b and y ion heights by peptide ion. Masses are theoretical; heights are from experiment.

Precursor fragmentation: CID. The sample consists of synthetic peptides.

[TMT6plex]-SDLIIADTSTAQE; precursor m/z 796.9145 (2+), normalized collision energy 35
276.119 20 y2
347.156 10 y3
448.204 10 y4
535.236 20 y5
545.313 10 b3
636.284 25 y6
658.397 25 b4
751.310 35 y7
771.481 100 b5
822.348 45 y8
842.518 60 b6
935.432 15 y9
957.545 40 b7
1048.516 5 y10
1058.593 50 b8
1145.625 30 b9
1246.673 35 b10
1317.710 70 b11
1445.769 25 b12

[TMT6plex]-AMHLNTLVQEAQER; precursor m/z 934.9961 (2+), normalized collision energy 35
301.207 29 b1
432.248 43 b2
503.257 43 y4
569.307 71 b3
632.300 14 y5
682.391 43 b4
683.871 14 b10 2+
760.358 43 y6
796.434 29 b5
859.427 43 y7
897.481 14 b6
972.511 29 y8
1010.565 29 b7
1073.559 43 y9
1109.634 57 b8
1187.601 100 y10
1237.693 14 b9
1300.686 71 y11
1366.735 29 b10
1437.772 71 b11
1568.785 29 y13
1694.873 14 b13

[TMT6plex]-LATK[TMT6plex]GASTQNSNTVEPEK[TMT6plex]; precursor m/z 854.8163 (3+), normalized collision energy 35
343.254 4 b1
376.276 16 y1
414.291 3 b2
436.802 3 b4 2+
465.313 2 b5 2+
500.831 6 b6 2+
505.318 3 y2
515.339 3 b3
544.347 4 b7 2+
594.871 5 b8 2+
602.371 77 y3
658.901 15 b9 2+
715.922 17 b10 2+
731.414 30 y4
759.438 11 b11 2+
781.897 1 y12 2+
816.459 22 b12 2+
817.415 19 y13 2+
830.482 16 y5
866.983 33 b13 2+
872.597 4 b4
916.518 37 b14 2+
929.618 2 b5
931.530 10 y6
981.039 100 b15 2+
1000.656 5 b6
1024.555 2 y15 2+
1029.565 2 b16 2+
1045.573 6 y7
1075.079 5 y16 2+
1087.688 4 b7
1094.087 8 b17 2+
1110.597 5 y17 2+
1132.605 6 y8
1188.735 2 b8
1246.648 5 y9
1316.794 2 b9
1430.837 2 b10

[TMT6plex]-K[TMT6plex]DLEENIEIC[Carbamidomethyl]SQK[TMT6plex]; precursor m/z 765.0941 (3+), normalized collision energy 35
351.731 6 b2 2+
376.276 22 y1
472.794 11 b4 2+
537.316 11 b5 2+
591.366 17 y3
594.337 28 b6 2+
650.879 33 b7 2+
715.401 100 b8 2+
751.397 33 y4
771.943 6 b9 2+
864.481 22 y5
959.503 17 b12 2+
993.524 17 y6